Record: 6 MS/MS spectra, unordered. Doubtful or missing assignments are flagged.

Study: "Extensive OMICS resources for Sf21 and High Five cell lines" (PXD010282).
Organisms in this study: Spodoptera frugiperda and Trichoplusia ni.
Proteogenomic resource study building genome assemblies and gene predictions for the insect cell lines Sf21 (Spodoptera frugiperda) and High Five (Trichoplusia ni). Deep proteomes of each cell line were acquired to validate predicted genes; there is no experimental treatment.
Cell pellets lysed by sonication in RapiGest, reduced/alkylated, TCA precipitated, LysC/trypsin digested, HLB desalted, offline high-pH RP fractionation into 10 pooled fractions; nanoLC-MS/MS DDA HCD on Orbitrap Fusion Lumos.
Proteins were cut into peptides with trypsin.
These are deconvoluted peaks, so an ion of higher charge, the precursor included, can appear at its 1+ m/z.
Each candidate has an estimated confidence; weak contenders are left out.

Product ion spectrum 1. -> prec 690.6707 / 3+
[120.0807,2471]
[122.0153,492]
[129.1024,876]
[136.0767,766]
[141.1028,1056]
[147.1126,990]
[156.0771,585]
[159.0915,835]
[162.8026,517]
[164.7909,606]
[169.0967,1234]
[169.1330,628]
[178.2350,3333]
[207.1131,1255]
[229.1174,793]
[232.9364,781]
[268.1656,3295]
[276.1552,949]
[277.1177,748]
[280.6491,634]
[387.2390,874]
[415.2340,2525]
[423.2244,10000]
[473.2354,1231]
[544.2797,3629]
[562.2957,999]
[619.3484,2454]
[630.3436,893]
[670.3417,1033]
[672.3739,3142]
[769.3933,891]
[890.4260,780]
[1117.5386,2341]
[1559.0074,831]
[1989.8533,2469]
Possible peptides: no reliable match

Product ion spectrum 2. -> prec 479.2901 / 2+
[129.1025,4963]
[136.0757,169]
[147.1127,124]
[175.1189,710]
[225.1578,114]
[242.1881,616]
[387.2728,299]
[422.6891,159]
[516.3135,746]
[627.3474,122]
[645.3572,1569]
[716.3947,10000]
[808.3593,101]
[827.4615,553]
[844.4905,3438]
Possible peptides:
* LKAEELVR - 0.99
Peaks accounted for:
175.1189: y1
225.1578: b2-NH3
242.1881: b2
387.2728: y3
516.3135: y4
627.3474: y5-H2O
645.3572: y5
716.3947: y6
827.4615: y7-NH3
844.4905: y7

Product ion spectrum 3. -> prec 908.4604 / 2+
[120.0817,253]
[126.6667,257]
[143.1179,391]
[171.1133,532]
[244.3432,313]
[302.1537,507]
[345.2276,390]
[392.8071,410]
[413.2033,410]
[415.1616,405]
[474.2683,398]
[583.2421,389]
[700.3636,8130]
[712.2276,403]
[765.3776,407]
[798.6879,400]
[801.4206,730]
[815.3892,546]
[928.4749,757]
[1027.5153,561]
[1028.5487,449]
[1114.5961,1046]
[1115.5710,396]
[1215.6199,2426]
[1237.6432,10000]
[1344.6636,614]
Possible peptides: not identified

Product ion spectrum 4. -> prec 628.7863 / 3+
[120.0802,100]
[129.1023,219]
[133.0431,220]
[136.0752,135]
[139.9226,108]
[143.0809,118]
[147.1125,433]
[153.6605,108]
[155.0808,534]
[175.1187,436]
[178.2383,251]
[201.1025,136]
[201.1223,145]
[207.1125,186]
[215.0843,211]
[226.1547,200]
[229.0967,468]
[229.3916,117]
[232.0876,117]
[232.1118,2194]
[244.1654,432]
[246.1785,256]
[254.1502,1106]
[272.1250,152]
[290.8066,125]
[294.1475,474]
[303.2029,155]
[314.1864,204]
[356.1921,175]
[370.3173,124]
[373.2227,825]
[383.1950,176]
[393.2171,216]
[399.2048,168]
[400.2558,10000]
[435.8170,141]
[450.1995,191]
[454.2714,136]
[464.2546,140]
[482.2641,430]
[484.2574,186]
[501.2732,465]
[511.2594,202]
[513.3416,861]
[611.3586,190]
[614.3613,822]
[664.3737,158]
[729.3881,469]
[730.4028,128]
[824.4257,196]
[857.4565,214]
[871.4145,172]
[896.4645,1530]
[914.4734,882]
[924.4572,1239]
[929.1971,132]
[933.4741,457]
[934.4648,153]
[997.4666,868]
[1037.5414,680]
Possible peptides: not identified

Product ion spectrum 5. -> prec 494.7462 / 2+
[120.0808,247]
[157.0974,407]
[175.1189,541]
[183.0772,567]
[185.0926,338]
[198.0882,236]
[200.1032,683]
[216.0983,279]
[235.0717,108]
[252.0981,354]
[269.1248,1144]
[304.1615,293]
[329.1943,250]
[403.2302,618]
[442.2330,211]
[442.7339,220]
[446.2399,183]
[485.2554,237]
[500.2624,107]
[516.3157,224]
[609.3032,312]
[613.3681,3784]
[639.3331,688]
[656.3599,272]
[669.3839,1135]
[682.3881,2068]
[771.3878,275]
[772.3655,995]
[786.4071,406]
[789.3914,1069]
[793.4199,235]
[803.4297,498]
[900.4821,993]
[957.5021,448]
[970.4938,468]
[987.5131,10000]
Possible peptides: unassigned

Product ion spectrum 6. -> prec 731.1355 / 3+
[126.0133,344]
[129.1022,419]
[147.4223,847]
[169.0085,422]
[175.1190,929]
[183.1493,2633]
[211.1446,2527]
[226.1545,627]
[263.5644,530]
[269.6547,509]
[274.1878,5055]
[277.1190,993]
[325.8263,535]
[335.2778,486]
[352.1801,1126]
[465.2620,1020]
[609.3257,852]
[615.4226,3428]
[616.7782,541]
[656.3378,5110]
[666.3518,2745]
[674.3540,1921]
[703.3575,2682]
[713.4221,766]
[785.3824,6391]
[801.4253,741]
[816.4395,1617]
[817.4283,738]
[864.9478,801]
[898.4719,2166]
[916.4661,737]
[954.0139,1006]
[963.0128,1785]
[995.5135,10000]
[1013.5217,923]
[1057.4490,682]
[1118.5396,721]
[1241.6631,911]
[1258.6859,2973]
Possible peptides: unidentified